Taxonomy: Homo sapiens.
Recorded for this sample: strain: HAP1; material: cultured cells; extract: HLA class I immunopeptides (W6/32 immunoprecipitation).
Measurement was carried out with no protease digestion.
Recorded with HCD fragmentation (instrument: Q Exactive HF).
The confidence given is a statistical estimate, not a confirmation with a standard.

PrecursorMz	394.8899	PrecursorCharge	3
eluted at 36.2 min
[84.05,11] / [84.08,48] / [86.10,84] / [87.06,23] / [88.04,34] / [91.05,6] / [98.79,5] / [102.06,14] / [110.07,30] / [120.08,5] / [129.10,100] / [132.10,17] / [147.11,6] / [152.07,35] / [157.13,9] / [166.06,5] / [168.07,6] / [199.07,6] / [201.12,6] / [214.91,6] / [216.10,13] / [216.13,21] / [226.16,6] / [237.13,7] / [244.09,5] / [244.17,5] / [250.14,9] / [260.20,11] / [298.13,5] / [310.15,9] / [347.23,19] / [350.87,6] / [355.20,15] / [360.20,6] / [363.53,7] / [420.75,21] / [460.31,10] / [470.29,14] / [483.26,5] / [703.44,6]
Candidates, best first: {"NEVHDKLSKL": "confident, 99%"}
Molecular formula: C51H87N15O17
Precursor mass error: +6.3 ppm
Explained intensity: 56%
Bond coverage: 8 of 9
Ion assignments:
  132.10 y1
  260.20 y2
  347.23 y3
  460.31 y4
  703.44 y6
  420.75 y7 2+
  470.29 y8 2+
  244.09 b2
  298.13 b5 2+
  87.06 a1
  216.10 a2
  84.05 immonium E-H2O
  84.08 immonium K-NH3
  86.10 immonium L/I
  88.04 immonium D
  102.06 immonium E
  110.07 immonium H